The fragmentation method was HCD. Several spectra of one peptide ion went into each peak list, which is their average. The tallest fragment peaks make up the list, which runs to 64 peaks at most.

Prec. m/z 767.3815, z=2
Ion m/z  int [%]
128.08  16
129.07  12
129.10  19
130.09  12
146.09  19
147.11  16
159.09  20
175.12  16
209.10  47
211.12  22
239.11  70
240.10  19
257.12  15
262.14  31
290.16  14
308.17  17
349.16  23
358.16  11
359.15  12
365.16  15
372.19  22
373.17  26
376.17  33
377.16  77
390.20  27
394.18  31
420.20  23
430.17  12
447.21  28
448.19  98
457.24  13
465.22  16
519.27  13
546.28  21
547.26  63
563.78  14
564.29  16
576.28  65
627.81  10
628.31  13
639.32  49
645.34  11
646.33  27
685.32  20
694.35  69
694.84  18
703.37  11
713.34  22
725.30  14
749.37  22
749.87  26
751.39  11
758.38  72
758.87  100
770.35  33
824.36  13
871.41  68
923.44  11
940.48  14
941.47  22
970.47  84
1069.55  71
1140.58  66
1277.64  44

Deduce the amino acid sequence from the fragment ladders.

A neutral mass of 1532.748 Da follows from the precursor at m/z 767.3815 with charge 2+.

y-ion ladder, read starting at the C-terminus, from H2O plus a proton (19.018):
y1 147.11: +128.09 = K
y2 262.14: +115.03 = D
y3 390.20: +128.06 = Q
y4 576.28: +186.08 = W
y5 713.34: +137.06 = H
y6 770.35: +57.01 = G
y7 871.41: +101.06 = T
y8 970.47: +99.06 = V
y9 1069.55: +99.08 = V
y10 1140.58: +71.03 = A
y11 1277.64: +137.06 = H
Subtracting the last y ion from MH+: 256.12 = a mass that would fit Q + Q

b ladder, starting at 1.007 for a proton, read from the N-terminus:
b2 257.12: +256.11 = a mass that would fit Q + Q
b3 394.18: +137.06 = H
b4 465.22: +71.04 = A
b5 564.29: +99.07 = V

Combined: (256.11 Da)HAVVTGHWQDK. These steps give only the mass of each gap.

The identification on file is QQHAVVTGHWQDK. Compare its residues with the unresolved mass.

256.11 = QQ (calculated 256.117)
Total: 1532.748 Da calculated, 1532.748 Da from the precursor.

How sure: high
Explained peaks:
* 147.11 = y1 +K
* 262.14 = y2 +D
* 390.20 = y3 +Q
* 576.28 = y4 +W
* 713.34 = y5 +H
* 770.35 = y6 +G
* 871.41 = y7 +T
* 970.47 = y8 +V
* 1069.55 = y9 +V
* 1140.58 = y10 +A
* 1277.64 = y11 +H
* 639.32 = y11++
* 257.12 = b2 +QQ
* 394.18 = b3 +H
* 465.22 = b4 +A
* 564.29 = b5 +V
* 129.10 = y1-H2O
* 130.09 = y1-NH3
* 372.19 = y3-H2O
* 373.17 = y3-NH3
* 694.84 = y12-NH3++
* 239.11 = b2-H2O
* 240.10 = b2-NH3
* 376.17 = b3-H2O
* 377.16 = b3-NH3
* 447.21 = b4-H2O
* 448.19 = b4-NH3
* 546.28 = b5-H2O
* 547.26 = b5-NH3
* 645.34 = b6-H2O
* 646.33 = b6-NH3
* 940.48 = b9-H2O
* 941.47 = b9-NH3
* 563.78 = b10-H2O++
* 627.81 = b11-H2O++
* 685.32 = b12-H2O++
* 758.38 = p-H2O++
* 758.87 = p-NH3++
* 209.10 = int. HA
* 308.17 = int. HAV
* 430.17 = int. WQD
* 159.09 = imm. W
* 628.31 = b11-H2O++ iso1